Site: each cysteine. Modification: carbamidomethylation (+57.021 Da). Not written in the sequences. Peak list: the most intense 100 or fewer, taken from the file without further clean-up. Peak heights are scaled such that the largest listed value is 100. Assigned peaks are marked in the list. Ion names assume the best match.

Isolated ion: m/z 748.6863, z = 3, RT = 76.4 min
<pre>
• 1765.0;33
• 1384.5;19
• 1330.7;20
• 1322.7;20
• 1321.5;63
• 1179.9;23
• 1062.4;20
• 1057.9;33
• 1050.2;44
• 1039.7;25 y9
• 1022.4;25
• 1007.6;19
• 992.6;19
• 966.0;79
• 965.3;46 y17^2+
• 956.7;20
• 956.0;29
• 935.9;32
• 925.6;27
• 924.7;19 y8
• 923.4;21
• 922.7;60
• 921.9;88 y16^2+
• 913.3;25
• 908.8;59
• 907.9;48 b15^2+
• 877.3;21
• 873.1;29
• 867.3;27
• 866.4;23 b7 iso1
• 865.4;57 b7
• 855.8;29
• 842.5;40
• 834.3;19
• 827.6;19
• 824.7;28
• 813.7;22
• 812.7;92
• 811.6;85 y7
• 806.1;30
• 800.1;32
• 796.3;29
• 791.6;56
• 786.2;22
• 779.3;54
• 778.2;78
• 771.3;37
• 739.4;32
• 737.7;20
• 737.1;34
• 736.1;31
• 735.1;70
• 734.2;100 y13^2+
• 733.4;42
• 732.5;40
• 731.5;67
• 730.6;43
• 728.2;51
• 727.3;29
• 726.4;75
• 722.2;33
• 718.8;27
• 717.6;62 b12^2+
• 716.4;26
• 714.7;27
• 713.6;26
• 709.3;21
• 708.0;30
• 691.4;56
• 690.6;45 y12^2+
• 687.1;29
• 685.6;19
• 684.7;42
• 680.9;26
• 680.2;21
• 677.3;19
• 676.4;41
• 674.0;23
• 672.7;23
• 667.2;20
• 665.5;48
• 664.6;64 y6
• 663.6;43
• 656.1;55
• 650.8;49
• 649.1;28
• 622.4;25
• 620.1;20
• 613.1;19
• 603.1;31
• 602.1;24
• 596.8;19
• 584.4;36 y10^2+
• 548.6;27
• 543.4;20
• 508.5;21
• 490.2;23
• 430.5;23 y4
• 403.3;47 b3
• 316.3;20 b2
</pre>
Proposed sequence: WESPYDSPDQDLFYAIAVK
Conf.: confident
Calculated mass: 2243.0423 Da | Precursor mass error: -2.3 ppm | Matched intensity: 22% | Bond coverage: 10 of 18 | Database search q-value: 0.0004 | Protein match: Sortilin-related receptor (Sorl1, O88307) | Position in protein: 1953-1971 | Taxon: Mus musculus | Observed mass: 2243.037 Da | Order not fixed by the main ion series: W1-E2, P4-D6, P8-D9, Y14-A15, I16-K19

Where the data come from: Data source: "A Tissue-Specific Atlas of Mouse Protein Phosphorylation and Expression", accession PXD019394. Derived from Mus musculus. Experimental condition: run type: fraction series; material: brain; extract: whole proteome, in-gel tryptic digest; fraction: 2. Digestion: trypsin. Spectra were recorded on LTQ Orbitrap using CID fragmentation. Low-resolution MS/MS; allow 0.5 m/z on fragment masses.